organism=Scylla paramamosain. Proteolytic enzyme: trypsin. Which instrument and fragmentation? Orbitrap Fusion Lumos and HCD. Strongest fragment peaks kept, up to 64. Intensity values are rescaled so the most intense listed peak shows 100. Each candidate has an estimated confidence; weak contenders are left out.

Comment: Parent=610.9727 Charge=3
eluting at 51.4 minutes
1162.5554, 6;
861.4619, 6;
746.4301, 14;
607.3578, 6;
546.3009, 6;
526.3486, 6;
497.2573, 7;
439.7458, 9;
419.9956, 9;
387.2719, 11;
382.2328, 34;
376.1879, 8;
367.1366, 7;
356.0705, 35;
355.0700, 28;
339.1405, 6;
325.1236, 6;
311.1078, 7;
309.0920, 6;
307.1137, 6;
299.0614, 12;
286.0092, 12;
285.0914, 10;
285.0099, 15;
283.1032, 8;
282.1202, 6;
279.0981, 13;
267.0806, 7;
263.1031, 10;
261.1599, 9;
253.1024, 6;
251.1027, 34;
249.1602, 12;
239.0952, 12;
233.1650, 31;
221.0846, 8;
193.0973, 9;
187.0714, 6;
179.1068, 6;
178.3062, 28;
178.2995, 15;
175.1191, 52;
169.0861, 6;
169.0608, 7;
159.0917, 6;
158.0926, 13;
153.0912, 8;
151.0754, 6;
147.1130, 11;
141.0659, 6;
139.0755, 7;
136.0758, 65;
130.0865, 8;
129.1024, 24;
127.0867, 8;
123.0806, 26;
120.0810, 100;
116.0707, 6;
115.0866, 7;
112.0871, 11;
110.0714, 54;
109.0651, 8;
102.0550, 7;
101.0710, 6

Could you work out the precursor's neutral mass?
By the relation M = (m/z − 1.00728) × 3, M is 1829.896 Da.

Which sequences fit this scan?
* LFDYIADDDGYRIVR (0.99)

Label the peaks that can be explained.
175.1191 [y1 +R], 387.2719 [y3 +IV], 382.2328 [y6++ +GYR], 439.7458 [y7++ +D], 497.2573 [y8++ +D], 261.1599 [b2 +LF], 376.1879 [b3 +D], 158.0926 [y1-NH3], 526.3486 [y4-NH3], 746.4301 [y6-NH3], 861.4619 [y7-NH3], 1162.5554 [y10-NH3], 233.1650 [a2], 112.0871 [immonium R-NH3], 120.0810 [immonium F], 136.0758 [immonium Y]